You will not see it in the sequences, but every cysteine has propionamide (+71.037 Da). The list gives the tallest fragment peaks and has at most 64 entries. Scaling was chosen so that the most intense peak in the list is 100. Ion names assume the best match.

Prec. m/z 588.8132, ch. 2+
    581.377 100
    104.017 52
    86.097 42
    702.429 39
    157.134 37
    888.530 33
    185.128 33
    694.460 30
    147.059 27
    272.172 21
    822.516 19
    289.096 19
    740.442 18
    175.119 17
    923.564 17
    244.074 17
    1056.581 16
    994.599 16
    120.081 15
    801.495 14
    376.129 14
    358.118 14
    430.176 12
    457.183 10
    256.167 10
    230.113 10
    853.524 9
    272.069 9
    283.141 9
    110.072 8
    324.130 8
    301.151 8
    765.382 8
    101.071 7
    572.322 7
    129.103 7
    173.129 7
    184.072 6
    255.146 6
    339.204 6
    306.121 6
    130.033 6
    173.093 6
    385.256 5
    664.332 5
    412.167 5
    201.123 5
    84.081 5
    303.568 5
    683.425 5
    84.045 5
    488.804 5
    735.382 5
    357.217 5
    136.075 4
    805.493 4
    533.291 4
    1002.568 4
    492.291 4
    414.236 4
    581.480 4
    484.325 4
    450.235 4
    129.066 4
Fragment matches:
mz,ion
175.119,y(1)
492.291,y(4)
702.429,y(6)
801.495,y(7)
888.530,y(8)
1002.568,y(9)
289.096,b(2)
376.129,b(3)
572.322,y(5)-NH3
272.069,b(2)-NH3
358.118,b(3)-H2O
457.183,b(4)-H2O
147.059,a(1)
283.141,NSV-H2O internal
301.151,NSV internal
414.236,NSVL internal
86.097,imm L/I
120.081,imm F
First choice: CNSVLPGFIR
Confidence: 99%
Elemental formula: C52H85N15O14S
Precursor mass error: -0.2 ppm
Measured neutral mass: 1175.612 Da

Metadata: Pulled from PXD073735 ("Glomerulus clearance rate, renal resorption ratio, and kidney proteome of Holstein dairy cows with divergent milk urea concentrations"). In terms of species, the sample is from Bos taurus. The sample: strain: German Holstein; material: kidney cortex and medulla; medium: total mixed ration, 15% crude protein. Proteolysis: trypsin. Source instrument: Q Exactive HF.